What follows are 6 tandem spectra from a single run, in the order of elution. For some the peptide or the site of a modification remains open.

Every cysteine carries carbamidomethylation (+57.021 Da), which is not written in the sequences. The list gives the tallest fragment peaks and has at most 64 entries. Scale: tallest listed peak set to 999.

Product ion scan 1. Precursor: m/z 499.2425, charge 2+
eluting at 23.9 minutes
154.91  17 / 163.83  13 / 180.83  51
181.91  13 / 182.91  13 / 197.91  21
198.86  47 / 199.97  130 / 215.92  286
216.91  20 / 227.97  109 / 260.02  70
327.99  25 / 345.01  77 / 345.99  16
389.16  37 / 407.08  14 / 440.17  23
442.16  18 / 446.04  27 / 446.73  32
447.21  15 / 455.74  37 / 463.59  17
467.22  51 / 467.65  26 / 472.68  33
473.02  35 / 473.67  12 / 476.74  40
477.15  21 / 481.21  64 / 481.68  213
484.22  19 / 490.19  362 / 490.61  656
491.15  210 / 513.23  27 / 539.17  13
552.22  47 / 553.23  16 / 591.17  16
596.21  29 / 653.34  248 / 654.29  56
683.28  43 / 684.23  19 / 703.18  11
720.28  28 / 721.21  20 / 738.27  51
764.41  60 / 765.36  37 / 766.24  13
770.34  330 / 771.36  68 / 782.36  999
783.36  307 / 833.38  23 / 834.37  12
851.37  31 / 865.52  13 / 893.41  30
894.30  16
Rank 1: SQETYELK 0.95
PTMs: none
Elemental formula: C43H68N10O17
Precursor error: -6.0 ppm
Assigned peaks:
197.91 b2-18
198.86 b2-17
215.92 b2
260.02 y2
327.99 b3-17
345.01 b3
389.16 y3
446.04 b4
455.74 y7(2+)
490.61 p-18(2+)
552.22 y4
553.23 y4 M+1
653.34 y5
654.29 y5 M+1
720.28 b6-18
738.27 b6
764.41 y6-18
782.36 y6
783.36 y6 M+1
833.38 b7-18
851.37 b7
893.41 y7-17
894.30 y7-17 M+1

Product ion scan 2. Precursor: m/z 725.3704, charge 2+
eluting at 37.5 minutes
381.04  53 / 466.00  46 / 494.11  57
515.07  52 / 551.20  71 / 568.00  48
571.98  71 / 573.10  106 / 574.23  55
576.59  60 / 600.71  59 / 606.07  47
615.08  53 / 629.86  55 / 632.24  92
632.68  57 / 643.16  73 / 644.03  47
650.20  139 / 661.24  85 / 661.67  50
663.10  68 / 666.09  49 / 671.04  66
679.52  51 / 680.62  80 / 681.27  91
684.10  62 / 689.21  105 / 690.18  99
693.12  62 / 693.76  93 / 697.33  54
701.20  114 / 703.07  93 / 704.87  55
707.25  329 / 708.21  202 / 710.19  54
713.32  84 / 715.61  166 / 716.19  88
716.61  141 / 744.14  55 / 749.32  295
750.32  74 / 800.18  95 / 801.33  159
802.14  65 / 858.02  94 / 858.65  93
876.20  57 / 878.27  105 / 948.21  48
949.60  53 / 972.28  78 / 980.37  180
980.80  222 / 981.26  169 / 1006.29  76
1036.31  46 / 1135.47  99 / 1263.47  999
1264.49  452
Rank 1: HATLQVVEQEQPA 0.90
PTMs: none
Elemental formula: C62H100N18O22
Precursor error: +0.2 ppm
Assigned peaks:
551.20 b5
571.98 y5
632.24 b6-18
650.20 b6
684.10 y6-17
701.20 y6
716.19 p-18(2+)
749.32 b7
750.32 b7 M+1
800.18 y7
878.27 b8
1006.29 b9
1135.47 b10
1263.47 b11
1264.49 b11 M+1

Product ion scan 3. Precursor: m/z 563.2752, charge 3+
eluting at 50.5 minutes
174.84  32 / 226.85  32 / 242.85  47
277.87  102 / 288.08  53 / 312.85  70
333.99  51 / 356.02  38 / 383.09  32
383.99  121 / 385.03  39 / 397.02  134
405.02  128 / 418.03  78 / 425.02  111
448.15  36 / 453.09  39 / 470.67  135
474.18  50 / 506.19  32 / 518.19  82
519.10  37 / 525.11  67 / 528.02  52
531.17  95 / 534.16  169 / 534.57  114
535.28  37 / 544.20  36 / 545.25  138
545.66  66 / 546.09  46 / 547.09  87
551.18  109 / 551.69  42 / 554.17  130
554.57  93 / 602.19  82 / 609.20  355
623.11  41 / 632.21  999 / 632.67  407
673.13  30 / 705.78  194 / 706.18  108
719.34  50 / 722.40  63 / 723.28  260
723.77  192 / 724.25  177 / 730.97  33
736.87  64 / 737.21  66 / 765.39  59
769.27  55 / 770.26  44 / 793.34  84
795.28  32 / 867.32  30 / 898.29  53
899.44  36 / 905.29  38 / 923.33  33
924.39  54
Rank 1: unidentified

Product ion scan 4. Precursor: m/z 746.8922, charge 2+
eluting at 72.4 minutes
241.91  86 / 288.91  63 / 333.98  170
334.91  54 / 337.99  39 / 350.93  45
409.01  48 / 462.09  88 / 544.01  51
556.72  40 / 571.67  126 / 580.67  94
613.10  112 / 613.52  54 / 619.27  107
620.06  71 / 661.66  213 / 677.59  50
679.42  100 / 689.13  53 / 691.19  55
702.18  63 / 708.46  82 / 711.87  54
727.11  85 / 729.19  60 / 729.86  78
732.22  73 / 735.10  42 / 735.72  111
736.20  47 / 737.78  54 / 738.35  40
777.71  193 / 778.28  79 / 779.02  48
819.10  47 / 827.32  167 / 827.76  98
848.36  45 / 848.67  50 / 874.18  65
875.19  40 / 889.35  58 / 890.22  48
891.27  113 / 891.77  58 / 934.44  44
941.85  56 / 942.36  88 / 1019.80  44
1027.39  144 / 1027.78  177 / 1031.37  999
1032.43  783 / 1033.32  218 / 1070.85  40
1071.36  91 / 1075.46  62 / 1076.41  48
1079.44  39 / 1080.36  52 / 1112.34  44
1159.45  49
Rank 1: GYLQPSDLPIAYR 0.60
Assigned peaks:
333.98 b3
337.99 y2
409.01 y3
462.09 b4
580.67 y10(2+)
619.27 y5
732.22 y6
737.78 p-18(2+)
874.18 b8
875.19 b8 M+1
934.44 y8
1031.37 y9
1032.43 y9 M+1
1159.45 y10

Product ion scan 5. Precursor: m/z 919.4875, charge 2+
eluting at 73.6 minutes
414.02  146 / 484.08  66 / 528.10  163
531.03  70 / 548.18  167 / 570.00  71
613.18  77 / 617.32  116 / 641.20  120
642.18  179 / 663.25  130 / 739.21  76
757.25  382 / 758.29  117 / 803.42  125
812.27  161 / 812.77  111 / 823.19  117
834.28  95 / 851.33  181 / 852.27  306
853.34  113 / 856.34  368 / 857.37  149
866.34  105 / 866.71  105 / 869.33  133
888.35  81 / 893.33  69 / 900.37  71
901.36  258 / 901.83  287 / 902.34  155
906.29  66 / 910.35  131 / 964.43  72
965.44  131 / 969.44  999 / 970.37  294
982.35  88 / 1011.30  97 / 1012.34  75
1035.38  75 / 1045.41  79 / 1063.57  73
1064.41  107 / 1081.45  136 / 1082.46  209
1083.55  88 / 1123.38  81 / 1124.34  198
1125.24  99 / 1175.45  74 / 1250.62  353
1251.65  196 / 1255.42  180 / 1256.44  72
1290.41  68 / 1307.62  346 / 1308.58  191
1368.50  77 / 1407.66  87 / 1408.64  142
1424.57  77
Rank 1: VDTNTGPAILVDNNPLGK 0.99
PTMs: none
Elemental formula: C79H132N22O28
Precursor error: +1.3 ppm
Assigned peaks:
414.02 y4
528.10 y5
531.03 b5
570.00 b6-18
642.18 y6
757.25 y7
758.29 y7 M+1
812.27 y16(2+)
851.33 b9-18
852.27 b9-17
853.34 b9-17 M+1
856.34 y8
857.37 y8 M+1
869.33 b9
910.35 p-18(2+)
964.43 b10-18
965.44 b10-17
969.44 y9
970.37 y9 M+1
982.35 b10
1063.57 b11-18
1064.41 b11-17
1081.45 b11
1082.46 y10
1083.55 y10 M+1
1250.62 y12
1251.65 y12 M+1
1307.62 y13
1308.58 y13 M+1
1408.64 y14
1424.57 b14

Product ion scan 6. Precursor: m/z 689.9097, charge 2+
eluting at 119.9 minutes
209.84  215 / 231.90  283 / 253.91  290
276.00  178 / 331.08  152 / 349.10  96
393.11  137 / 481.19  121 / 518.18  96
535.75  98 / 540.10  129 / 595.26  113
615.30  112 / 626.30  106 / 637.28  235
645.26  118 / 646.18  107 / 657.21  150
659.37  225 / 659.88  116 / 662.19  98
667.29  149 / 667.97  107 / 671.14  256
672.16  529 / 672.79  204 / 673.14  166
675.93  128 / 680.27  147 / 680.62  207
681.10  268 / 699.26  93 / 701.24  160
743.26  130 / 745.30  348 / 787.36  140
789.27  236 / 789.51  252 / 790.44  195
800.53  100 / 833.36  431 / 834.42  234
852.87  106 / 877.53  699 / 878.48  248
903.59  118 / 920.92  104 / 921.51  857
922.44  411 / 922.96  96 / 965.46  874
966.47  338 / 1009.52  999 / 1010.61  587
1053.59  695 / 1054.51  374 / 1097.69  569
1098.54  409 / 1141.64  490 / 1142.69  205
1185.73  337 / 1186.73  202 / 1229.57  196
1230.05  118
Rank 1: none found

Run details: Sample origin: Rhizobium cf. leguminosarum. Experimental condition: material: whole cell lysate; treatment: sulfoquinovose. The proteins underwent trypsin digestion. The spectra come from LTQ Orbitrap Elite, and fragmentation was by CID. Fragment tolerance: 0.5 m/z.